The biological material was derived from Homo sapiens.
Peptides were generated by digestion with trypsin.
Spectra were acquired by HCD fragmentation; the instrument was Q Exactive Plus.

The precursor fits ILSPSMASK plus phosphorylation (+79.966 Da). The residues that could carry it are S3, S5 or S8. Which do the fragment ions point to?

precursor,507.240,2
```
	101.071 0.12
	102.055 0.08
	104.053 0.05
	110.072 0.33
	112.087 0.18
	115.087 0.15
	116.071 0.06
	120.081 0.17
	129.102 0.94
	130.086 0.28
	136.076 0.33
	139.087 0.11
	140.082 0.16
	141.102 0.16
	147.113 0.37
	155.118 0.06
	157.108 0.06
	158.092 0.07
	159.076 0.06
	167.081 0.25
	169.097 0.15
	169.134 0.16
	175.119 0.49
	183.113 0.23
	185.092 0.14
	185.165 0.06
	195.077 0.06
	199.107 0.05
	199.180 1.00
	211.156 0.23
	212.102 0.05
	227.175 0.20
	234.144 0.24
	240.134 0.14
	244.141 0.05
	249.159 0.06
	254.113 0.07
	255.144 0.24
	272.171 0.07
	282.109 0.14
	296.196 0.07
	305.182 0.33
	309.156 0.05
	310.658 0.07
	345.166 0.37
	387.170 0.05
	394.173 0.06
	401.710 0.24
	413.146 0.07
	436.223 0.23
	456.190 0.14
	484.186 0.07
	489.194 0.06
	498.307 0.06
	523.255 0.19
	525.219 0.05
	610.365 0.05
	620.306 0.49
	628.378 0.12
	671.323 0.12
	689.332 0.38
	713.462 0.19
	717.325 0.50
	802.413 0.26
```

S3 accounts for y(6) 2+ at 310.658, y(5) at 523.255 and y(6) at 620.306, which S5 cannot do. When tested against y(2) at 234.144, y(3) at 305.182 and y(6) at 620.306, the placement at S3 holds and the placement at S8 does not. The location is S3: ILS[Phospho]PSMASK.

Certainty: very strong
Ions assigned: M immonium 104.053; y(1)-H2O 129.102; y(1)-NH3 130.086; y(1) 147.113; internal AS 159.076; internal PS-H2O 167.081; internal PS 185.092; a(2) 199.180; b(2) 227.175; y(2) 234.144; b(3)-H3PO4 296.196; y(3) 305.182; y(6) 2+ 310.658; y(7)-H3PO4 2+ 345.166; internal PSMA 387.170; b(3) 394.173; y(8)-H3PO4 2+ 401.710; y(4) 436.223; y(5) 523.255; y(6) 620.306; y(7)-H3PO4 689.332; y(8)-H3PO4 802.413